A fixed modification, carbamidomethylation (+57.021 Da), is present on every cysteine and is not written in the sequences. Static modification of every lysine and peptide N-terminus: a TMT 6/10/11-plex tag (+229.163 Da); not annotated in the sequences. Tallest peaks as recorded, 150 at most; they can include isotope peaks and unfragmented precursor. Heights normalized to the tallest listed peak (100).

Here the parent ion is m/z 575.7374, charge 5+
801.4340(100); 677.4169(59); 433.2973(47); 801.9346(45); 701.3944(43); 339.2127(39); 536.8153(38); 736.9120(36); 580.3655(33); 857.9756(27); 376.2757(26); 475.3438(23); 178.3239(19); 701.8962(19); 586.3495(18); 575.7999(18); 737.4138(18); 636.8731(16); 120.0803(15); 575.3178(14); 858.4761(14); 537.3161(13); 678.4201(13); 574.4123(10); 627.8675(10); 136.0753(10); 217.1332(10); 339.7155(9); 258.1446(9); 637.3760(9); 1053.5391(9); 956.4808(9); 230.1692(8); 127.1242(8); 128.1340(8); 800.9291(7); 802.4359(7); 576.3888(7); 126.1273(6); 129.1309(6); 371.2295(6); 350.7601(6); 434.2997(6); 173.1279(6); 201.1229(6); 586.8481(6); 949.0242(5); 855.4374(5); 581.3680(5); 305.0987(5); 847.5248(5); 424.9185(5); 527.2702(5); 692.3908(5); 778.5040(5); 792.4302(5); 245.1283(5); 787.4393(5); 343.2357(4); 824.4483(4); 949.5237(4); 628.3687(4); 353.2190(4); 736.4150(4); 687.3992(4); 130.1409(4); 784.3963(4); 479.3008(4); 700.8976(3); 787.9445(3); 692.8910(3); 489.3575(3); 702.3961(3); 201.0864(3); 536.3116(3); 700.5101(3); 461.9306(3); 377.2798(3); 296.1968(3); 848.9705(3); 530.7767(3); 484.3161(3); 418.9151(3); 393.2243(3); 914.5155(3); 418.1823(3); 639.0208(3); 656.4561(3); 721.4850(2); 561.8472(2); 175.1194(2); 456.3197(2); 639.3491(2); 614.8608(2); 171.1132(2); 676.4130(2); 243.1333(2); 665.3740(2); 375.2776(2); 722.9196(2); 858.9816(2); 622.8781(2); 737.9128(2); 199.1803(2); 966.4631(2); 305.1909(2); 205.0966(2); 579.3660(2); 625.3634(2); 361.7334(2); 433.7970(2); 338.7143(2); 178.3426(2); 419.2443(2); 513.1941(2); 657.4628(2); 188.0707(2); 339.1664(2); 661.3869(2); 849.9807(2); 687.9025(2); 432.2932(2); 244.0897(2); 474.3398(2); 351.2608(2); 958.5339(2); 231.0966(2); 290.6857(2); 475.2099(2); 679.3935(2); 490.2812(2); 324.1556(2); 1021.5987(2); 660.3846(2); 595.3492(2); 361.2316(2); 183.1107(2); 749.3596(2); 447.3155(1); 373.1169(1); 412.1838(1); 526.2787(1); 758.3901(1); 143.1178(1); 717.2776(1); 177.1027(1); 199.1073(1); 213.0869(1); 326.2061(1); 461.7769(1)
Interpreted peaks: y1 (376.2757), y2 (433.2973), y3 (580.3655), y3^2 (290.6857), y4 (677.4169), y4^2 (339.2127), y6 (847.5248), b2 (700.5101), b2^2 (350.7601), b4^2 (479.3008), b5^2 (536.8153), b6^2 (586.3495), b7^2 (636.8731), b8^2 (701.3944), b9^2 (736.9120), b10^2 (801.4340), b11^2 (857.9756), b12^2 (914.5155), b7-18^2 (627.8675), b8-18^2 (692.3908), b10-18^2 (792.4302), b11-18^2 (848.9705), b13-18^2 (949.0242), internal LG-28 (143.1178), internal LG (171.1132), internal VT-28 (173.1279), internal FG-28 (177.1027), internal VT-18 (183.1107), internal EA (201.0864), internal VT (201.1229), internal FG (205.0966), internal TE-18 (213.0869), internal PF-28 (217.1332), internal TE (231.0966), internal EI (243.1333), internal PF (245.1283), internal SLG (258.1446), internal ISLG (371.2295), internal PCD (373.1169), Imm-F (120.0803), tag ion (230.1692), tag reporter (126.1273), tag reporter (127.1242), tag reporter (128.1340), tag reporter (129.1309), tag reporter (130.1409), y4^2 M+1 (339.7155), b2^2 M+1 (351.2608), y1 M+1 (377.2798), y2 M+1 (434.2997), b5^2 M+1 (537.3161), y3 M+1 (581.3680), b6^2 M+1 (586.8481), b7-18^2 M+1 (628.3687), b7^2 M+1 (637.3760), y4 M+1 (678.4201), b8-18^2 M+1 (692.8910), b8^2 M+1 (701.8962), b8^2 M+2 (702.3961), b9^2 M+1 (737.4138), b9^2 M+2 (737.9128), b10^2 M+1 (801.9346), b10^2 M+2 (802.4359), b11^2 M+1 (858.4761), b11^2 M+2 (858.9816), b13-18^2 M+1 (949.5237)
Best match: KIPCDVTEAEIISLGLPFGK - 0.99
Modifications: only the fixed ones; Theoretical neutral mass: 2873.6545 Da; Share of listed intensity explained: 73%; Cleavages seen: 15 of 19; From protein: Polypyrimidine tract-binding protein 3 (PTBP3, O95758); Residues: 65-84; Species: Homo sapiens; Observed mass: 2873.651 Da

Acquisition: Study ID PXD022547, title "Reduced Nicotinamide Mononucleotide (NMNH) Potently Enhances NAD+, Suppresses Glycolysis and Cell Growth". The sample is from Homo sapiens. Recorded for this sample: material: cultured cells. Digestion protease: trypsin. The mass spectrometer used was Orbitrap Fusion Lumos, with HCD as the fragmentation method.